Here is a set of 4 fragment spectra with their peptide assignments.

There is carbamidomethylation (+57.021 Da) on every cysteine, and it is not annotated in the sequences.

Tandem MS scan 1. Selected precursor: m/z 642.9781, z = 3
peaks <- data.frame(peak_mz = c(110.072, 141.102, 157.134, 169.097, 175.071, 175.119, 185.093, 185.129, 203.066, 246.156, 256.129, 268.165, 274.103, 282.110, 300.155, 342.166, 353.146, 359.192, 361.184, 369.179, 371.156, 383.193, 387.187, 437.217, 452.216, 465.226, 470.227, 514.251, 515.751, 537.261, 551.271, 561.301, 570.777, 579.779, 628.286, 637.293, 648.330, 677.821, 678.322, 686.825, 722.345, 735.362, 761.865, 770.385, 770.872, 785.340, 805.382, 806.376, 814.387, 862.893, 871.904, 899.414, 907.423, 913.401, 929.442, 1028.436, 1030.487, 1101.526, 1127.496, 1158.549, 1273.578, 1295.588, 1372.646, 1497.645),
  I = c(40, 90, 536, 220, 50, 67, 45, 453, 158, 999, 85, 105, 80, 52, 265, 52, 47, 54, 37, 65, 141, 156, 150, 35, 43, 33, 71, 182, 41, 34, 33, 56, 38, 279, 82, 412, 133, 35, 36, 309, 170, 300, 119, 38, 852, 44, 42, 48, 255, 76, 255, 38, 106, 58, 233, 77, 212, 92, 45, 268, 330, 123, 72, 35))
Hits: {"LADSPAVN[+0.9840]GATGHSSSLDAR": "confident, 99%"}
Bond coverage: 17 of 19; Protein's organism: Homo sapiens
Assigned peaks:
imm H	110.072
PA-CO internal	141.102
a2	157.134
PA internal	169.097
SS internal	175.071
y1	175.119
SP internal	185.093
b2	185.129
DS internal	203.066
y2	246.156
SPA internal	256.129
PAV internal	268.165
ADS internal	274.103
b3	300.155
a4	359.192
y3	361.184
b4-H2O	369.179
ADSP internal	371.156
PAVN[+0.9840] internal	383.193
b4	387.187
y9²⁺	465.226
y10²⁺	515.751
y11²⁺	551.271
y5	561.301
y12-H2O²⁺	570.777
y12²⁺	579.779
y13-H2O²⁺	628.286
y13²⁺	637.293
y6	648.330
y14-H2O²⁺	677.821
y14-H2O²⁺ isotope	678.322
y14²⁺	686.825
y15²⁺	722.345
y7	735.362
y16-H2O²⁺	761.865
y16²⁺	770.872
y17-H2O²⁺	805.382
y17²⁺	814.387
y18-H2O²⁺	862.893
y18²⁺	871.904
y19²⁺	907.423
y9	929.442
y10	1030.487
y11	1101.526
y12	1158.549
y13	1273.578
y14	1372.646

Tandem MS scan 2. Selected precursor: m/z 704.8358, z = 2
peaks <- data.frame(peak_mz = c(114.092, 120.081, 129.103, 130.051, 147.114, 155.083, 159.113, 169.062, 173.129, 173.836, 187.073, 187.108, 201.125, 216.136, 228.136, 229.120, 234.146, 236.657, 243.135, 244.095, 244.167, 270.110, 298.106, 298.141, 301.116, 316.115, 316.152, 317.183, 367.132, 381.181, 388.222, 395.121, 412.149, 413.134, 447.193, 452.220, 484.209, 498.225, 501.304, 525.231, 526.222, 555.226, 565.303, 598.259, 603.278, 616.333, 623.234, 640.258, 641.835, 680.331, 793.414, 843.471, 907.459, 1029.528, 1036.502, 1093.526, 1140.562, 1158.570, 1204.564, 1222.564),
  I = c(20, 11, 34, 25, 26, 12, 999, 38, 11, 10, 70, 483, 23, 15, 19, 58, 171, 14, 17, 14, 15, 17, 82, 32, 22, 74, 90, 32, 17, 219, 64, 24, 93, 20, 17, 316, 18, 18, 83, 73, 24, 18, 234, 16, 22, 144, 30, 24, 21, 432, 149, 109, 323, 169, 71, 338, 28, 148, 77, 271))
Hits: {"SVEGENLDLAM[+15.9949]SK": "confident, 99%"}
Bond coverage: 11 of 12; Protein's organism: Homo sapiens
Assigned peaks:
y1-H2O	129.103
y1	147.114
a2	159.113
EG-H2O internal	169.062
EG internal	187.073
b2	187.108
VE-CO internal	201.125
y2-H2O	216.136
NL internal	228.136
VE internal	229.120
y2	234.146
EN internal	244.095
EGE-H2O internal	298.106
b3-H2O	298.141
GEN internal	301.116
EGE internal	316.115
b3	316.152
y3-CH4SO	317.183
y3	381.181
y4-CH4SO	388.222
DLAM[+15.9949] internal	447.193
y4	452.220
b5-H2O	484.209
y5-CH4SO	501.304
y5	565.303
y11-NH3²⁺	603.278
y6-CH4SO	616.333
y6	680.331
y7	793.414
y8	907.459
y10-CH4SO	1029.528
y9	1036.502
y10	1093.526
y11-CH4SO	1158.570
y11-H2O	1204.564
y11	1222.564

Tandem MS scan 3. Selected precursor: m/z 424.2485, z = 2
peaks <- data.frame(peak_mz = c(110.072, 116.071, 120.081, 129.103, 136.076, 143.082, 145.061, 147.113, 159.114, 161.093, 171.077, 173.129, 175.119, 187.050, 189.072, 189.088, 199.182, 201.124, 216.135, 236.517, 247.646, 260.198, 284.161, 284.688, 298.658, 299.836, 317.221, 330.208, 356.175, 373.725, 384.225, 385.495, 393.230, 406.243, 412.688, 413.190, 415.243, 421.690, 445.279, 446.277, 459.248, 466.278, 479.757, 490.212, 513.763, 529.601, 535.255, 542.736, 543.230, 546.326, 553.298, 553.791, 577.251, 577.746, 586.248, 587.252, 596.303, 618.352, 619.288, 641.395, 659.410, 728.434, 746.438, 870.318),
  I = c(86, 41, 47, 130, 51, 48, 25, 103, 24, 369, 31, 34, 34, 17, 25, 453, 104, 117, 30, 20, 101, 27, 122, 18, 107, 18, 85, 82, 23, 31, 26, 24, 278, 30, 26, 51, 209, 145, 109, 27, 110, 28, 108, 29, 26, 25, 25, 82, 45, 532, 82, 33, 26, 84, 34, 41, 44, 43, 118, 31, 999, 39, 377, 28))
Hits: {"TSLTQGLK": "confident, 99%"}
Bond coverage: 7 of 7; Protein's organism: Homo sapiens
Assigned peaks:
y1-H2O	129.103
y1	147.113
a2	161.093
b2-H2O	171.077
SL-CO internal	173.129
b2	189.088
SL internal	201.124
y2	260.198
b3-H2O	284.161
y3	317.221
y6²⁺	330.208
y7²⁺	373.725
precursor-H2O²⁺	415.243
y4	445.279
y5	546.326
y6-H2O	641.395
y6	659.410
y7-H2O	728.434
y7	746.438

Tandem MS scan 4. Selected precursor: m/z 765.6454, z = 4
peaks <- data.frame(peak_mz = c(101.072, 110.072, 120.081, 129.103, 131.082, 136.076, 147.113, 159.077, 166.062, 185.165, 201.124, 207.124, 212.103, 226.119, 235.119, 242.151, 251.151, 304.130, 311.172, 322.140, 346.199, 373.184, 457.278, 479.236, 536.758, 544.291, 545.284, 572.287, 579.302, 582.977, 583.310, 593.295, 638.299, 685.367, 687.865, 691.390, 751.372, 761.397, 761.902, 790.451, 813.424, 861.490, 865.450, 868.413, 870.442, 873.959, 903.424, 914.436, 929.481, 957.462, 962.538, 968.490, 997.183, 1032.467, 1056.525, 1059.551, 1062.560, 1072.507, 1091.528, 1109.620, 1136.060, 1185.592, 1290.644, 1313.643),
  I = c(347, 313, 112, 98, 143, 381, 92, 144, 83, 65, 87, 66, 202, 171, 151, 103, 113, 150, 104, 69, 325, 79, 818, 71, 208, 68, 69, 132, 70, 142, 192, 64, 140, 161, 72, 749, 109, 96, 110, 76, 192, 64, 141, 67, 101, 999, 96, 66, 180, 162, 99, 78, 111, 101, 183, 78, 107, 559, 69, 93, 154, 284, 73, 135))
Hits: {"[+43.0058]-SYIHLQGSDLRPQFHQFTAVPHPNVK": "fairly confident, 90%"}
Bond coverage: 10 of 25; Protein's organism: Homo sapiens
Assigned peaks:
imm Q	101.072
imm H	110.072
imm F	120.081
y1-H2O	129.103
imm Y	136.076
y1	147.113
PH-CO internal	207.124
PN internal	212.103
PQ internal	226.119
PH internal	235.119
LQ internal	242.151
IH internal	251.151
PNV internal	311.172
y6²⁺	346.199
y4	457.278
PHPNV internal	545.284
y15³⁺	582.977
y15³⁺ isotope	583.310
y12²⁺	687.865
y6	691.390
y13²⁺	761.397
y13²⁺ isotope	761.902
y7	790.451
y8	861.490
y15-NH3²⁺	865.450
y15²⁺	873.959
b15-NH3²⁺	903.424
y9	962.538
b18-NH3²⁺	1091.528
y10	1109.620
b11	1313.643

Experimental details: Species of origin: Homo sapiens. Fragmentation | HCD.